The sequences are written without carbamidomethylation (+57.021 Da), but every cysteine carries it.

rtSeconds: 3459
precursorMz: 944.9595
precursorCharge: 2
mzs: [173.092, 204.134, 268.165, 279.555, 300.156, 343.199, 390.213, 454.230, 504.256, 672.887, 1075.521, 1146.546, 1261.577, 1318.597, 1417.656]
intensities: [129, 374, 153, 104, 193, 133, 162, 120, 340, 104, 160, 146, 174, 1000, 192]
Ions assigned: 204.13 is y2, 390.21 is y3, 504.26 is y4, 1075.52 is y9, 1146.55 is y10, 1261.58 is y11, 1318.60 is y12, 1417.66 is y13, 173.09 is b2, 343.20 is b4, 268.17 is b3-H2O, 454.23 is b5-H2O, 300.16 is IGE internal
Rank 1: ATIGEVGN[Deamidated]AEQSNINWGK (95%)
Modifications: deamidation on N8; Calculated monoisotopic mass: 1887.8963 Da; Precursor mass error: +4.3 ppm; Intensity explained: 94%; Bonds covered: 10 of 17; Observed mass: 1887.904 Da

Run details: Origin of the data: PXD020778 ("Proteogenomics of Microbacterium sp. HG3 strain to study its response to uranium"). Sample source (organism): Microbacterium sp. Recorded for this sample: strain: HG3. Enzymatic digestion was performed using trypsin. Spectra were acquired on Q Exactive HF.